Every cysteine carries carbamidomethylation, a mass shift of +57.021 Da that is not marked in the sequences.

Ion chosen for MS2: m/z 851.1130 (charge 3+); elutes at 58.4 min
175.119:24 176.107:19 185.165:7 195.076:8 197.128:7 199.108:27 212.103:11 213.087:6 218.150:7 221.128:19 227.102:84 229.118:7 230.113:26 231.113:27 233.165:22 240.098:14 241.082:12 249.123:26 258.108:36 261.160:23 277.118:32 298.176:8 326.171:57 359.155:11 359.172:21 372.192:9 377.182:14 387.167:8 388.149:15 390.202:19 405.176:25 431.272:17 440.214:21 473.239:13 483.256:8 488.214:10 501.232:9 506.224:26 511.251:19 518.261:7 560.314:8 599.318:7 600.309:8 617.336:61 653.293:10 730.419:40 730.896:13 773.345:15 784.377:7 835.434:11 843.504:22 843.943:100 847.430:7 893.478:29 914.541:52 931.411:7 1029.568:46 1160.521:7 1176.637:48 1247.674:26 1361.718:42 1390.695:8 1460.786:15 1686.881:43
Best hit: FTQEFIVPEVNAFDALLGEQKR (99%)
Monoisotopic mass: 2550.3118 Da
Error: +2.1 ppm
Explained intensity: 88%
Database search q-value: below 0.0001
Neutral mass: 2550.317 Da
Order taken from the database: F1-T2, P8-E9, Q20-K21
Peak assignments: 175.119 -> y1+, 431.272 -> y3+, 560.314 -> y4+, 617.336 -> y5+, 730.419 -> y6+, 843.504 -> y7+, 914.541 -> y8+, 1029.568 -> y9+, 1176.637 -> y10+, 1247.674 -> y11+, 1361.718 -> y12+, 1460.786 -> y13+, 730.896 -> y13++, 1686.881 -> y15+, 843.943 -> y15++, 893.478 -> y16++, 249.123 -> b2+, 377.182 -> b3+, 506.224 -> b4+, 653.293 -> b5+, 600.309 -> y5-NH3+, 835.434 -> y15-NH3++, 231.113 -> b2-H2O+, 359.172 -> b3-H2O+, 488.214 -> b4-H2O+, 847.430 -> b7-H2O+, 221.128 -> a2+, 197.128 -> int. VP, 199.108 -> int. PE-CO, 212.103 -> int. TQ-H2O, 227.102 -> int. PE, 229.118 -> int. EV, 230.113 -> int. TQ, 233.165 -> int. FI-CO, 240.098 -> int. QE-H2O, 258.108 -> int. QE, 261.160 -> int. FI, 277.118 -> int. EF, 326.171 -> int. VPE, 359.155 -> int. TQE, 372.192 -> int. EFI-H2O, 387.167 -> int. QEF-H2O, 390.202 -> int. EFI, 405.176 -> int. QEF, 440.214 -> int. PEVN, 511.251 -> int. PEVNA, 518.261 -> int. QEFI

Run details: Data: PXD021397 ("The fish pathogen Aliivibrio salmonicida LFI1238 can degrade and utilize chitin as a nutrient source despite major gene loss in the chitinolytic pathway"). Taxon: Aliivibrio salmonicida LFI1238. Conditions of this sample: strain: LFI1238; medium: minimal medium with 1% beta-chitin as sole carbon source; time: mid-exponential phase. The digest was prepared with trypsin. Run on Q Exactive, fragmented with HCD.